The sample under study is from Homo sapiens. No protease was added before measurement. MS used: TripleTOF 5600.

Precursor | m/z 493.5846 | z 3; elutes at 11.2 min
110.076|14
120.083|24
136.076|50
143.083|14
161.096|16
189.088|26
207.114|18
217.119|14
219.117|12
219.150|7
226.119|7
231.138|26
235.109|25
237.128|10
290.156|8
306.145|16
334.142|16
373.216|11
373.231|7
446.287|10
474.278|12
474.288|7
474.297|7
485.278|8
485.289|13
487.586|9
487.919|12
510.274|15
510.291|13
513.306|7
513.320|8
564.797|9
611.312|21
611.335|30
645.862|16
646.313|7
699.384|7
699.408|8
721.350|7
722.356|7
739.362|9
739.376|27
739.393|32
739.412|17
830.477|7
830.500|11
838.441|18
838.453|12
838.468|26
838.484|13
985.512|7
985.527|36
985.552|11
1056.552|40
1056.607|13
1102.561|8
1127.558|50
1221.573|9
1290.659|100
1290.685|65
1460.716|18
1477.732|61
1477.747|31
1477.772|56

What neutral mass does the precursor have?
1477.732 Da, found by subtracting 1.00728 from the m/z and multiplying the difference by 3.

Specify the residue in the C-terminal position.
Threonine (T)

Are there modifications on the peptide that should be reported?
Modifications to report: none.

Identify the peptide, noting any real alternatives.
STYAAFVQTHRPT
Match confidence: 99%

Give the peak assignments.
| m/z | ion |
|---|---|
| 120.083 | F immonium |
| 136.076 | Y immonium |
| 143.083 | internal AA |
| 161.096 | a2 |
| 189.088 | b2 |
| 207.114 | internal YA-28 |
| 217.119 | y2 |
| 219.117 | internal AF |
| 235.109 | internal YA |
| 306.145 | internal YAA |
| 334.142 | b3-18 |
| 373.216 | y3 |
| 487.586 | parent-18^3+ |
| 487.919 | parent-17^3+ |
| 510.274 | y4 |
| 611.335 | y5 |
| 721.350 | y6-18 |
| 722.356 | b7-18 |
| 739.393 | y6 |
| 838.453 | y7 |
| 985.527 | y8 |
| 1056.552 | y9 |
| 1127.558 | y10 |
| 1290.659 | y11 |

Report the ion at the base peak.
The peak at m/z 1290.659 comes from y11, that is, the last 11 residues (YAAFVQTHRPT), charge 1+.

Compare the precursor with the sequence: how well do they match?
The m/z calculates to 493.5844, so the error is +0.4 ppm.

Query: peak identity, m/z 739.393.
Identity of m/z 739.393: y6 - the last 6 residues (QTHRPT), charge 1+.